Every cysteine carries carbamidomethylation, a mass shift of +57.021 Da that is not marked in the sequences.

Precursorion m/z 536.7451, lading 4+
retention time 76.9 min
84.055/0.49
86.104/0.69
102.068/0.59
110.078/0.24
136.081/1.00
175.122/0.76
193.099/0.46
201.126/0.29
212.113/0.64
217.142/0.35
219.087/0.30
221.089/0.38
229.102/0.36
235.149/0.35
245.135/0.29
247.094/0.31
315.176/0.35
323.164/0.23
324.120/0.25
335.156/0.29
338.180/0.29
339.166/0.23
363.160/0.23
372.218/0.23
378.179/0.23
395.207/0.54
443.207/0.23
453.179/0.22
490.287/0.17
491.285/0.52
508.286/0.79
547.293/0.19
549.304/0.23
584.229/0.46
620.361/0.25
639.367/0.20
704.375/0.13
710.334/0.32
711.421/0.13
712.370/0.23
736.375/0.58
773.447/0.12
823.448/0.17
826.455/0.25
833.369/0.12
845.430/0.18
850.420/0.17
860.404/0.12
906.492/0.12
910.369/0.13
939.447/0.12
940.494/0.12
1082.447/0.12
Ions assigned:
175.122  y1 +R
338.180  y2 +Y
395.207  y3 +G
508.286  y4 +L
736.375  y6 +PM
850.420  y7 +N
245.135  b2 +ML
378.179  y3-NH3
833.369  y7-NH3
217.142  a2
584.229  internal PNEEN
Call: MLGGSSYEPNEENPMLGYR - high, 90%
Modifications: none; Elemental formula: C91H138N24O32S2; Calculated monoisotopic mass: 2142.9350 Da; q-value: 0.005; Source protein: Phosphoenolpyruvate synthase (ppsA, P56070); Protein positions: 600-618; Species: Helicobacter pylori; Precursor neutral mass: 2142.951 Da; Residues whose order the peaks leave open: M1-L2, G3-E12, P14-M15

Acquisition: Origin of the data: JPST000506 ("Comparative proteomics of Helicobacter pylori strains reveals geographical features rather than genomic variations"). Recorded for this sample: organism: Helicobacter pylori. The proteins had been digested by trypsin.